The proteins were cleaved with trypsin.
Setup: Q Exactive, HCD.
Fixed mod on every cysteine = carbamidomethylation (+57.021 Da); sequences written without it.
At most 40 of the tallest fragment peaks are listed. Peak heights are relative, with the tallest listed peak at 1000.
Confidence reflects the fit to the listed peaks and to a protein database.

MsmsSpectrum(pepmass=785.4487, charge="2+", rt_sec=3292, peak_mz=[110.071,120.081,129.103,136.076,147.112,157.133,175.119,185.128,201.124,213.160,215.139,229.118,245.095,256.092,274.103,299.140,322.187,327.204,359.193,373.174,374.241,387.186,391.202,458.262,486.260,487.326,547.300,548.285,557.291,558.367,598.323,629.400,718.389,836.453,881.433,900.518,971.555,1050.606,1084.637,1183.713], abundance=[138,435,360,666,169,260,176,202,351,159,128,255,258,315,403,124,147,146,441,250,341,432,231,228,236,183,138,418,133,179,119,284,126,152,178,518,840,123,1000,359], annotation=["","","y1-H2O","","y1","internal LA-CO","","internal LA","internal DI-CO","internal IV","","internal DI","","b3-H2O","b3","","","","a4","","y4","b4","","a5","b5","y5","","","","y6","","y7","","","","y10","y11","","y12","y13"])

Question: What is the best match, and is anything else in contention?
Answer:
#1 GTDIVLADGVAALGGLK (99%)

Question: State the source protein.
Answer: Protein translocase subunit SecA (secA, B0MH00, Anaerostipes caccae), residues 510 to 526.

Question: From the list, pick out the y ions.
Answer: y1, y4, y5, y6, y7, y10, y11, y12 and y13.

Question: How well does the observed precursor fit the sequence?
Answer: The error is +3.5 ppm relative to the theoretical m/z of 785.4460.